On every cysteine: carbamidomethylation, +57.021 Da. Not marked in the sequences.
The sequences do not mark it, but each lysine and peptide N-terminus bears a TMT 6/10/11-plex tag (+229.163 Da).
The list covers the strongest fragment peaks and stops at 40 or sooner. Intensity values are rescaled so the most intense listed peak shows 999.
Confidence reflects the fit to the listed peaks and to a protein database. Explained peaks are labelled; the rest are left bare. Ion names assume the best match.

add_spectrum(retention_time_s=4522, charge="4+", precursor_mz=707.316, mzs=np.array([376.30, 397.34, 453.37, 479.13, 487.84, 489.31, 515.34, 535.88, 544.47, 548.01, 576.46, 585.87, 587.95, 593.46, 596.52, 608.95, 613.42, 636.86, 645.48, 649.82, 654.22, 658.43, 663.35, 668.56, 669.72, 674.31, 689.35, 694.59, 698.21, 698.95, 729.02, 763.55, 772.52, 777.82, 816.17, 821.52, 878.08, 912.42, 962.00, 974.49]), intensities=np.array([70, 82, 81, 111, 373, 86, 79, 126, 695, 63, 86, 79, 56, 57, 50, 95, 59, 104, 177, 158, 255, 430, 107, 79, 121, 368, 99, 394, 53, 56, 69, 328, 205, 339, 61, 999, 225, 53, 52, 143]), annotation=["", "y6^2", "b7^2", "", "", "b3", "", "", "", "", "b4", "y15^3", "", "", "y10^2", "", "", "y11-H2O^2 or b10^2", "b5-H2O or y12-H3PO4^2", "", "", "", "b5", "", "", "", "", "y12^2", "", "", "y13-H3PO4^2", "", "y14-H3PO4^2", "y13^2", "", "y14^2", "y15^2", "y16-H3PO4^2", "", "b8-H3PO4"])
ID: AGMSSNQS(+79.97)ISS(+79.97)PVLDAVPRT(+79.97)PSR (confidence 0.30); else AGMSSNQS(+79.97)ISS(+79.97)PVLDAVPRTPS(+79.97)R (confidence 0.25); else AGMSS(+79.97)NQSISS(+79.97)PVLDAVPRT(+79.97)PSR (confidence 0.15); else AGMSS(+79.97)NQSISS(+79.97)PVLDAVPRTPS(+79.97)R (confidence 0.10)
The fragments leave the site open.

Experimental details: Species sampled: Homo sapiens. Recorded for this sample: strain: HEK293T; material: cells; extract: phosphopeptide enrichment (Fe-NTA); fraction: 3. The peptides come from proteins digested with trypsin. How were the spectra acquired? On Orbitrap Fusion Lumos, using CID. MS2 resolution: low (0.5 m/z tolerance).